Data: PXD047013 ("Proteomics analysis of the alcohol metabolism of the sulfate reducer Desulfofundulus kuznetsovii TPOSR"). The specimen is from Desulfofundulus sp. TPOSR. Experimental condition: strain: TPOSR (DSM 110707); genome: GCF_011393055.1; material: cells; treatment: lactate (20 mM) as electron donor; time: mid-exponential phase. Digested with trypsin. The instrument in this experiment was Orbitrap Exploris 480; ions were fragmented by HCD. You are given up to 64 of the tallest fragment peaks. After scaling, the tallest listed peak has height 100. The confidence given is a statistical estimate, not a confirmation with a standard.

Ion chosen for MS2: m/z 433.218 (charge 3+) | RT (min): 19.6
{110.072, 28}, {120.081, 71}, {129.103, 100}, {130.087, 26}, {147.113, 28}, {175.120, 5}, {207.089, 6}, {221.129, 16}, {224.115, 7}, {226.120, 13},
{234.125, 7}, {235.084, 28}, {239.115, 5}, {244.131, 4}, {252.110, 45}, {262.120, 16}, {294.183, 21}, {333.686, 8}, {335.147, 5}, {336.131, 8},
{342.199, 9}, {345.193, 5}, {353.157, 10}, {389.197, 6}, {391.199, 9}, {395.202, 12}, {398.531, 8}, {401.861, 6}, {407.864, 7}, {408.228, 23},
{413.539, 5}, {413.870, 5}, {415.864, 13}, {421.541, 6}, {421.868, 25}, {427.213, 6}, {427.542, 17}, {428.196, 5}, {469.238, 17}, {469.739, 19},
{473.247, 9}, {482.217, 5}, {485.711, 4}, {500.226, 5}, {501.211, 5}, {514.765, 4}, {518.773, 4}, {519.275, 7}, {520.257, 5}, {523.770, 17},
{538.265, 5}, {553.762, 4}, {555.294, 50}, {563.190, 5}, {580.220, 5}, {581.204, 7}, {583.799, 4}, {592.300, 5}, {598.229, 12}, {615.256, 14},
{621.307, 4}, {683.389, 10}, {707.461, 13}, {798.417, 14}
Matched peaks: [(147.113, "y1 +K"), (294.183, "y2 +F"), (408.228, "y3 +N"), (555.294, "y4 +F"), (683.389, "y5 +K"), (342.199, "y5++"), (798.417, "y6 +N[+0.9840]"), (473.247, "y7++ +F"), (523.770, "y8++ +T"), (592.300, "y9++ +H"), (395.202, "y9+++"), (252.110, "b2 +NH"), (353.157, "b3 +T"), (500.226, "b4 +F"), (615.256, "b5 +N[+0.9840]"), (129.103, "y1-H2O"), (130.087, "y1-NH3"), (391.199, "y3-NH3"), (538.265, "y4-NH3"), (333.686, "y5-NH3++"), (514.765, "y8-H2O++"), (235.084, "b2-NH3"), (335.147, "b3-H2O"), (336.131, "b3-NH3"), (482.217, "b4-H2O"), (598.229, "b5-NH3"), (224.115, "a2"), (427.213, "parent-H2O+++"), (427.542, "parent-NH3+++"), (234.125, "FN-CO internal"), (239.115, "HT internal"), (244.131, "N[+0.9840]K internal"), (262.120, "FN internal"), (501.211, "HTFN[+0.9840] internal"), (110.072, "Imm-H"), (120.081, "Imm-F")]
Best match: NHTFN[+0.9840]KFNFK
Estimated confidence: 99%
Modifications: deamidation on N5; Elemental formula: C61H84N16O16; Share of listed intensity explained: 74%; Measured neutral mass: 1296.632 Da